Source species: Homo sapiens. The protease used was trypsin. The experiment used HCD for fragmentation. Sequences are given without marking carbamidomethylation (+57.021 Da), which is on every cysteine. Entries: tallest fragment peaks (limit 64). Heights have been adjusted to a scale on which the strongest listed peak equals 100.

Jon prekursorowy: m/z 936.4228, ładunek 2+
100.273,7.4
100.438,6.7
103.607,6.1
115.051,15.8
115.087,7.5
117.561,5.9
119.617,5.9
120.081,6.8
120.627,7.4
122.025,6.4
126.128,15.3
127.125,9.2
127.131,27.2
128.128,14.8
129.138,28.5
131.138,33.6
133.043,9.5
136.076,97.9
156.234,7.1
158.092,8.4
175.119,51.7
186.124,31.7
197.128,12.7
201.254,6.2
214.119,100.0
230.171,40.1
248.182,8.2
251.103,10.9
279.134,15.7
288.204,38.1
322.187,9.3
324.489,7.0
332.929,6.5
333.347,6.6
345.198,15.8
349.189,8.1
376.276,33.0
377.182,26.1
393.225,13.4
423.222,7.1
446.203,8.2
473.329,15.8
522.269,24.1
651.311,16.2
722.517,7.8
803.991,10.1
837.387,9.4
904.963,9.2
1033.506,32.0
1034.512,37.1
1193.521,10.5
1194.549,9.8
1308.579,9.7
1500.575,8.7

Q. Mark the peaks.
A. y(1) (175.119), y(2) (322.187), y(3) (393.225), y(4) (522.269), y(5) (651.311), y(6) (837.387), y(8) (1033.506), b(1) (115.051), b(2) (214.119), b(3) (377.182), y(1)-NH3 (158.092), b(4)-H2O (446.203), a(2) (186.124), a(3) (349.189), int. PV (197.128), int. YS (251.103), imm. F (120.081), imm. C(cam) (133.043), imm. Y (136.076), y(8) M+1 (1034.512)

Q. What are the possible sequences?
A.
- (+43.01)-AVYSTNCPVWEEAFR	0.99

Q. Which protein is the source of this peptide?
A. Extended synaptotagmin-1 (ESYT1, Q9BSJ8), residues 516 to 530.

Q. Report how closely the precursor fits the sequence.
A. Calc. m/z 936.4227, error +0.1 ppm.

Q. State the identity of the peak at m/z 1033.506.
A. m/z 1033.506 is identified as y(8), representing the last 8 residues (PVWEEAFR), charge 1+.

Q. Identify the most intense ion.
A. At m/z 214.119 the ion is b(2), which denotes the first 2 residues (AV), charge 1+.